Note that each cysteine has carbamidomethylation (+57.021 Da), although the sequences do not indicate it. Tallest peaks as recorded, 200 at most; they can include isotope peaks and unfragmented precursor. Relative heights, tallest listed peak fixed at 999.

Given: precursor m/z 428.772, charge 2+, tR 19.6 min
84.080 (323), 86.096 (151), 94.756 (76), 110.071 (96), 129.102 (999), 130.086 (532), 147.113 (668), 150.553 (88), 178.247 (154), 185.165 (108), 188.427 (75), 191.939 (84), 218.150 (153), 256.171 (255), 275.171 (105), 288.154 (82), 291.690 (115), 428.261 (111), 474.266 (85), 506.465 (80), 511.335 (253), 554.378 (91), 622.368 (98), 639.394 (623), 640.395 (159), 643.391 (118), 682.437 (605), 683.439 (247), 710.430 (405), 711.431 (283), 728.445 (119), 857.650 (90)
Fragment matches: 147.113 = y1 +K; 218.150 = y2 +A; 275.171 = y3 +G; 474.266 = y5 +QA; 511.335 = b4; 256.171 = b4^2; 291.690 = b5^2 +A; 639.394 = b6 +G; 710.430 = b7 +A; 129.102 = y1-H2O; 130.086 = y1-NH3; 622.368 = b6-NH3; 682.437 = a7; 84.080 = Imm-K-NH3; 86.096 = Imm-L/I; 640.395 = b6 isotope; 683.439 = a7 isotope; 711.431 = b7 isotope
Peptide candidates:
- RLLQAGAK, 0.99
Mods: none
Elemental formula: C37H69N13O10
Bonds covered: 5 of 7
Source protein: Imidazolonepropionase (hutI, A0A2D3L8A2)
Protein's organism: Prevotella intermedia

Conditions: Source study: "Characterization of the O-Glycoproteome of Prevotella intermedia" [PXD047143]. Sample organism: Prevotella intermedia ATCC 25611 = DSM 20706. Sample details: strain: ATCC 25611. Peptides were generated by digestion with trypsin. Analysis was carried out on Orbitrap Fusion Lumos.